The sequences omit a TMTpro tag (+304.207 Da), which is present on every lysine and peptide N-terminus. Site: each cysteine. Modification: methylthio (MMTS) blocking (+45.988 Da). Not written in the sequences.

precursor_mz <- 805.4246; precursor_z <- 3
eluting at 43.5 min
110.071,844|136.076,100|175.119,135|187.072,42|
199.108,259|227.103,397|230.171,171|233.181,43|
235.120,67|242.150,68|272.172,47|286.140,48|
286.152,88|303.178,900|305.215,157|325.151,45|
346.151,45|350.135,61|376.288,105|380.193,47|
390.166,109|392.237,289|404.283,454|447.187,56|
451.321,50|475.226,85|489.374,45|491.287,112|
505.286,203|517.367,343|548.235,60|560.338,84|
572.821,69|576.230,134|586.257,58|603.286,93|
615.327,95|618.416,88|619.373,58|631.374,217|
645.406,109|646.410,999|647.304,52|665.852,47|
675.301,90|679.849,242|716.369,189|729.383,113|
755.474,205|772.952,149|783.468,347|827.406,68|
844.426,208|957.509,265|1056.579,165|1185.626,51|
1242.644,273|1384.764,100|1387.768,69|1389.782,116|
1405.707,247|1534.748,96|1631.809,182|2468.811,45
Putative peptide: VIEHPEYGEVIQLQGDQR
Confidence: 0.99
Precursor mass error: -1.8 ppm
Bonds covered: 16 of 17
Measured neutral mass: 2413.252 Da
Cleavage: one end was not made by the enzyme
Residues the ladder does not order: G15-D16
Annotation:
175.12: y1
303.18: y2
475.23: y4
603.29: y5
716.37: y6
844.43: y7
957.51: y8
1056.58: y9
1185.63: y10
1242.64: y11
1405.71: y12
1534.75: y13
1631.81: y14
404.28: b1
517.37: b2
646.41: b3
783.47: b4
392.24: b4^2
505.29: b6^2
615.33: b8^2
679.85: b9^2
729.38: b10^2
286.15: y2-17
586.26: y5-17
827.41: y7-17
376.29: a1
489.37: a2
618.42: a3
755.47: a4
187.07: internal-GE
199.11: internal-PE-28
227.10: internal-PE
235.12: internal-HP
242.15: internal-IQ
286.14: internal-GEV
350.14: internal-EYG
380.19: internal-IEH
390.17: internal-PEY
447.19: internal-PEYG
576.23: internal-PEYGE
675.30: internal-PEYGEV
110.07: H immonium
136.08: Y immonium
305.22: tag ion

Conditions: The sample comes from Homo sapiens. The sample: strain: LNCaP; material: nuclear lysate. Proteins were cut into peptides with trypsin. Mass spectrometer: Orbitrap Exploris 480. Fragmentation method: HCD.